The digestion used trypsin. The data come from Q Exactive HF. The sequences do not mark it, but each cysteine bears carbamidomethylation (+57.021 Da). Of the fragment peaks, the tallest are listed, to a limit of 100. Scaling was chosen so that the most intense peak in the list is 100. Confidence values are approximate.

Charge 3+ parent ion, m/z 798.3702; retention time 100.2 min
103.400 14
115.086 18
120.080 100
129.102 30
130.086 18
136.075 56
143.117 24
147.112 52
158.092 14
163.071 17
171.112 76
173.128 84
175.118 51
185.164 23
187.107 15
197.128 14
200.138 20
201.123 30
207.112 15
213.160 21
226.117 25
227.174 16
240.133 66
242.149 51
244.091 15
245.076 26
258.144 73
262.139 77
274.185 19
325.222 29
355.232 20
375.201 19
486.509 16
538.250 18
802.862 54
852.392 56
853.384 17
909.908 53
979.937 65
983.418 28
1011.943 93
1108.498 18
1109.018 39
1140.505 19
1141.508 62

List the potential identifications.
IGSLGM(ox)DVYENERDLFFEDK, probability 0.99

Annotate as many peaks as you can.
* 120.080 = Imm-F
* 129.102 = y1-H2O
* 130.086 = y1-NH3
* 136.075 = Imm-Y
* 143.117 = a2
* 147.112 = y1
* 171.112 = b2
* 173.128 = SL-CO internal
* 201.123 = SL internal
* 240.133 = b3-H2O
* 244.091 = EN internal
* 245.076 = ED internal
* 258.144 = b3
* 262.139 = y2
* 538.250 = y4
* 802.862 = y12(2+)
* 852.392 = y13(2+)
* 909.908 = y14(2+)
* 979.937 = y16-CH4SO(2+)
* 983.418 = y15(2+)
* 1011.943 = y16(2+)
* 1140.505 = y19(2+)

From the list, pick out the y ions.
y1, y2, y4, y12, y13, y14, y15, y16 and y19.

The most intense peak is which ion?
Ion Imm-F is the peak at m/z 120.080: the immonium ion of phenylalanine.

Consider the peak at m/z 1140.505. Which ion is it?
What appears at m/z 1140.505 is y19(2+), namely the last 19 residues (GSLGMDVYENERDLFFEDK), charge 2+.